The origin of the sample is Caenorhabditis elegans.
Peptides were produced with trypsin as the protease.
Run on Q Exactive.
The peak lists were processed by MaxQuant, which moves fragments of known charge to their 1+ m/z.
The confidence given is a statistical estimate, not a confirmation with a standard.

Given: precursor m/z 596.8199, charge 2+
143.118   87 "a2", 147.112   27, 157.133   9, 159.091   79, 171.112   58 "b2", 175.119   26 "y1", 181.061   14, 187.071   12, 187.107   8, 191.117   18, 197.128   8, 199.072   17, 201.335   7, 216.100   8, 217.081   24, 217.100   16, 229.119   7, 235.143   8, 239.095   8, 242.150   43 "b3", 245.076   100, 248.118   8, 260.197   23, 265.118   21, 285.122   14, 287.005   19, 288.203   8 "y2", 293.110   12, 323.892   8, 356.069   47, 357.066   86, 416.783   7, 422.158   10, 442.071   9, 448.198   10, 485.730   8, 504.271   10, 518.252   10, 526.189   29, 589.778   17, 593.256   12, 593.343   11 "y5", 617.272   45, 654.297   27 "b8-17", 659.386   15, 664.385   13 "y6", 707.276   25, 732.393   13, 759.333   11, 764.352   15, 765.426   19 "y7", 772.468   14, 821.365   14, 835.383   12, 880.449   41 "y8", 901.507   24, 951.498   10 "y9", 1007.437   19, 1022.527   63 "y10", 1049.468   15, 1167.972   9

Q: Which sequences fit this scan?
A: AVAAN[Deamidated]TAASFIR
Chance of being right: 0.99

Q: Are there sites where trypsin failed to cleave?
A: Missed cleavages: none.

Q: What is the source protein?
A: Probable 26S proteasome regulatory subunit 6B (rpt-3, P46502), residues 214 to 225.

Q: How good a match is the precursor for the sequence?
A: Calculation gives m/z 596.8197, hence an error of +0.4 ppm.